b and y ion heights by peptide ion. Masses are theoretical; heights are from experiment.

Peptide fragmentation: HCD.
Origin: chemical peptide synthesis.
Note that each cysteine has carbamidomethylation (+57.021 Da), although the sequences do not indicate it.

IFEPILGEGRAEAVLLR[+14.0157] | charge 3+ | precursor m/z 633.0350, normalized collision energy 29
1. (189.135 2%) y1
2. (261.160 23%) b2
3. (390.202 6%) b3
4. (499.809 4%) y9++
5. (564.330 2%) y10++
6. (585.408 1%) y5
7. (592.841 22%) y11++
8. (649.383 18%) y12++
9. (705.925 6%) y13++
10. (754.451 100%) y14++
11. (818.973 47%) y15++
12. (892.507 19%) y16++

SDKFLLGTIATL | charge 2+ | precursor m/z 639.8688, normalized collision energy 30
1. (132.102 19%) y1
2. (233.150 100%) y2
3. (304.187 15%) y3
4. (331.161 12%) b3
5. (431.737 6%) b8++
6. (478.230 14%) b4
7. (574.322 9%) b11++
8. (575.340 5%) y6
9. (591.314 32%) b5
10. (704.398 44%) b6
11. (761.419 14%) b7
12. (862.467 48%) b8
13. (975.551 19%) b9
14. (1046.588 18%) b10

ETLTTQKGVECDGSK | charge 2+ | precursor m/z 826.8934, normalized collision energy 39
1. (147.113 48%) y1
2. (231.098 51%) b2
3. (234.145 26%) y2
4. (291.166 100%) y3
5. (344.182 7%) b3
6. (406.193 35%) y4
7. (566.224 51%) y5
8. (695.266 41%) y6
9. (794.335 15%) y7
10. (851.356 78%) y8
11. (979.451 35%) y9
12. (1208.558 12%) y11
13. (1309.605 8%) y12

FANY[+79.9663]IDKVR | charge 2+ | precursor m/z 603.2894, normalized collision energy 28
1. (175.119 23%) y1
2. (219.113 30%) b2
3. (274.187 11%) y2
4. (333.156 11%) b3
5. (402.282 32%) y3
6. (437.215 10%) y6++
7. (494.237 100%) y7++
8. (517.309 29%) y4
9. (529.755 90%) y8++
10. (576.185 17%) b4
11. (630.393 36%) y5
12. (689.269 5%) b5
13. (873.423 28%) y6
14. (932.391 2%) b7
15. (987.466 74%) y7
16. (1031.460 7%) b8
17. (1058.503 16%) y8

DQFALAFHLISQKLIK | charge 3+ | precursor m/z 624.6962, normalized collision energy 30
1. (147.113 7%) y1
2. (244.093 79%) b2
3. (260.197 8%) y2
4. (373.281 4%) y3
5. (391.161 12%) b3
6. (462.198 4%) b4
7. (501.376 2%) y4
8. (540.350 13%) y9++
9. (613.885 13%) y10++
10. (629.434 1%) y5
11. (649.403 27%) y11++
12. (705.945 40%) y12++
13. (716.466 12%) y6
14. (741.464 62%) y13++
15. (814.998 100%) y14++
16. (829.551 16%) y7
17. (942.635 13%) y8
18. (1079.693 8%) y9
19. (1226.762 3%) y10
20. (1297.799 2%) y11

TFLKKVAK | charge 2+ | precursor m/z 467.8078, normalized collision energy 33
1. (147.113 48%) y1
2. (218.150 24%) y2
3. (249.123 65%) b2
4. (317.218 26%) y3
5. (343.750 17%) y6++
6. (362.207 7%) b3
7. (417.284 37%) y7++
8. (445.313 39%) y4
9. (573.408 59%) y5
10. (618.397 7%) b5
11. (686.492 100%) y6
12. (717.466 17%) b6
13. (788.503 13%) b7
14. (833.561 11%) y7

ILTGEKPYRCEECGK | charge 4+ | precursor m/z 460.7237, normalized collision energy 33
1. (147.113 6%) y1
2. (204.134 9%) y2
3. (227.175 8%) b2
4. (364.165 12%) y3
5. (400.171 3%) y9+++
6. (442.869 3%) y10+++
7. (469.695 2%) y7++
8. (493.208 5%) y4
9. (504.891 21%) y12+++
10. (538.573 80%) y13+++
11. (551.226 6%) y8++
12. (576.268 17%) y14+++
13. (599.753 100%) y9++
14. (622.250 1%) y5
15. (663.800 30%) y10++
16. (728.321 10%) y11++
17. (756.832 44%) y12++
18. (782.281 3%) y6
19. (807.356 28%) y13++
20. (938.382 1%) y7
21. (1101.445 1%) y8
22. (1198.498 13%) y9

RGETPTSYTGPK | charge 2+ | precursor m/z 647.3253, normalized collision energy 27
1. (147.113 11%) y1
2. (244.166 93%) y2
3. (301.187 100%) y3
4. (343.172 31%) b3
5. (402.235 52%) y4
6. (444.220 17%) b4
7. (497.235 4%) b9++
8. (525.746 4%) b10++
9. (565.298 12%) y5
10. (642.321 16%) b6
11. (652.330 13%) y6
12. (729.353 20%) b7
13. (850.430 19%) y8
14. (892.416 48%) b8
15. (951.478 25%) y9
16. (993.464 63%) b9
17. (1050.485 96%) b10
18. (1137.542 21%) y11

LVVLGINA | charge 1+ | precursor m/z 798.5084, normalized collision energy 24
1. (204.098 10%) y2
2. (213.160 8%) b2
3. (312.228 37%) b3
4. (317.182 5%) y3
5. (374.203 12%) y4
6. (425.312 25%) b4
7. (482.334 79%) b5
8. (487.287 52%) y5
9. (586.356 30%) y6
10. (595.418 100%) b6
11. (709.461 28%) b7

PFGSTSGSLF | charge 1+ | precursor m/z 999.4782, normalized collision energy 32
1. (166.086 11%) y1
2. (245.128 73%) b2
3. (302.150 100%) b3
4. (389.182 81%) b4
5. (490.230 16%) b5
6. (577.262 16%) b6
7. (721.315 24%) b8
8. (834.399 27%) b9

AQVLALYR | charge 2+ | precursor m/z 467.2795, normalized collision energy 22
1. (175.119 2%) y1
2. (200.103 100%) b2
3. (299.171 38%) b3
4. (338.182 7%) y2
5. (367.732 3%) y6++
6. (412.255 6%) b4
7. (431.761 4%) y7++
8. (451.266 12%) y3
9. (483.293 3%) b5
10. (522.303 35%) y4
11. (596.377 1%) b6
12. (635.388 68%) y5
13. (734.456 95%) y6

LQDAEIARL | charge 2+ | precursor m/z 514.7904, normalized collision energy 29
1. (132.102 9%) y1
2. (242.150 23%) b2
3. (288.203 3%) y2
4. (357.177 8%) b3
5. (359.240 8%) y3
6. (428.214 1%) b4
7. (449.243 13%) b8++
8. (458.248 5%) y8++
9. (472.324 10%) y4
10. (601.367 12%) y5
11. (672.404 21%) y6
12. (787.431 100%) y7
13. (915.489 9%) y8